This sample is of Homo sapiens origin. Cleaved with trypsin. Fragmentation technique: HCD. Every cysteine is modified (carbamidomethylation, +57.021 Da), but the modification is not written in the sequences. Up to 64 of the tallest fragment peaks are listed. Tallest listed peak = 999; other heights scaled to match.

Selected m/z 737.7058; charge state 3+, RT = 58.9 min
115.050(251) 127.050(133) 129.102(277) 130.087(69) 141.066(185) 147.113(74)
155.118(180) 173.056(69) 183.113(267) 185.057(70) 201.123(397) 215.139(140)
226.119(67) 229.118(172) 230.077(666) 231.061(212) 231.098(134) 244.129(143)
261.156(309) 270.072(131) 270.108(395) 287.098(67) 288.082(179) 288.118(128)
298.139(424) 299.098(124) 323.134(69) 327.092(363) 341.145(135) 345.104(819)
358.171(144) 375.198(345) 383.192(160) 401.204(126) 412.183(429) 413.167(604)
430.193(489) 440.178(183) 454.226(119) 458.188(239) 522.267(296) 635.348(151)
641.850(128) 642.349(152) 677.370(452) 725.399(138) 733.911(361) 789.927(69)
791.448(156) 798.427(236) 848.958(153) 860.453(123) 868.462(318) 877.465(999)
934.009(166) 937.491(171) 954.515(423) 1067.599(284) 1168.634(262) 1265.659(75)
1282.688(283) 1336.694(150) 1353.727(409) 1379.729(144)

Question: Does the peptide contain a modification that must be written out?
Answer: No, none to report.

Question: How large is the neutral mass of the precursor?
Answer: The neutral mass is 2210.096 Da, from (m/z − 1.00728) × 3.

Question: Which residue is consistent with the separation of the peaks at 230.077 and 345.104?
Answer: Observed 115.027, residue mass 115.027, matched to aspartate (D).

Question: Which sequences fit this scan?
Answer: GGDDLGTEIANTLYRIFNNK (confidence 99%)

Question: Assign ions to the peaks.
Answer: 115.050 -> b2 | 129.102 -> y1-H2O | 130.087 -> y1-NH3 | 147.113 -> y1 | 173.056 -> int(GD) | 201.123 -> int(DL-CO) | 215.139 -> int(TL) | 229.118 -> int(DL) | 230.077 -> b3 | 231.061 -> int(DD) | 231.098 -> int(TE) | 244.129 -> y2-NH3 | 261.156 -> y2 | 270.108 -> int(GTE-H2O) | 288.082 -> int(GDD) | 288.118 -> int(GTE) | 327.092 -> b4-H2O | 345.104 -> b4 | 358.171 -> y3-NH3 | 375.198 -> y3 | 401.204 -> int(LGTE) | 430.193 -> a5 | 440.178 -> b5-H2O | 458.188 -> b5 | 522.267 -> y4 | 635.348 -> y5 | 641.850 -> y10^2 | 642.349 -> y10^2 isotope | 677.370 -> y11^2 | 725.399 -> y12-NH3^2 | 733.911 -> y12^2 | 791.448 -> y6 | 798.427 -> y13^2 | 848.958 -> y14^2 | 868.462 -> y15-H2O^2 | 877.465 -> y15^2 | 934.009 -> y16^2 | 937.491 -> y7-NH3 | 954.515 -> y7 | 1067.599 -> y8 | 1265.659 -> y10-NH3 | 1282.688 -> y10 | 1336.694 -> y11-NH3 | 1353.727 -> y11

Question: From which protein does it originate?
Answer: Exosome complex component RRP42 (EXOSC7, Q15024), residues 97 to 116.

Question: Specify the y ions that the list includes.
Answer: y1, y2, y3, y4, y5, y6, y7, y8, y10, y11, y12, y13, y14, y15 and y16.